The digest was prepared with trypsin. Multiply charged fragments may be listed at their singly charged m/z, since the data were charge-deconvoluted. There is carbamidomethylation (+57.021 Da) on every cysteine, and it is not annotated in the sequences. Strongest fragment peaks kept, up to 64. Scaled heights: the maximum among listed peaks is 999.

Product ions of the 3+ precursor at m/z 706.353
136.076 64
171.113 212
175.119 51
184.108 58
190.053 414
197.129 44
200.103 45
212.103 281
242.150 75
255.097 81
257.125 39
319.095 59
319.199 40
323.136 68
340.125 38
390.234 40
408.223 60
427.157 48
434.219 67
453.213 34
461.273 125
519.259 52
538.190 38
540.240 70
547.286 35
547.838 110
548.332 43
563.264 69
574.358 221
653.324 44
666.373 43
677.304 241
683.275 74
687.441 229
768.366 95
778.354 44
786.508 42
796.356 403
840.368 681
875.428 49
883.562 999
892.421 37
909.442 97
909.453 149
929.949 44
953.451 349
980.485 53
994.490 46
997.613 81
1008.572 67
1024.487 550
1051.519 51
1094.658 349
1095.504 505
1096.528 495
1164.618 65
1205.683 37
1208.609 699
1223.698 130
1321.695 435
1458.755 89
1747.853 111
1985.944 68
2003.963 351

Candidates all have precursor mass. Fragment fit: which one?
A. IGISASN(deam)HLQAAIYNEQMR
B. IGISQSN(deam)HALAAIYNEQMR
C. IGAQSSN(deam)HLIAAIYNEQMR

C, which is IGAQSSN(deam)HLIAAIYNEQMR. For the b and y ions, the match counts are 12 for A, 14 for B and 17 for C.

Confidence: 85%
Also possible: IGAQ(deam)SSNHLIAAIYNEQMR (prob. 5%)
Fragment assignments (top candidate):
- Imm-Y, 136.076
- b_2, 171.113
- y_1, 175.119
- internal AQ, 200.103
- b_3, 242.150
- internal GAQ, 257.125
- internal SN(deam)H, 340.125
- internal SSN(deam)H, 427.157
- y_3, 434.219
- internal SN(deam)HL, 453.213
- b_11(2+), 547.286
- y_4, 563.264
- y_5, 677.304
- a_8, 768.366
- b_8-H2O, 778.354
- b_8, 796.356
- y_6, 840.368
- b_9-NH3, 892.421
- b_9, 909.442
- y_16-NH3(2+), 929.949
- y_7, 953.451
- y_8, 1024.487
- y_10, 1208.609
- y_11, 1321.695
- y_12, 1458.755
- y_15, 1747.853
- y_18-H2O, 1985.944
- y_18, 2003.963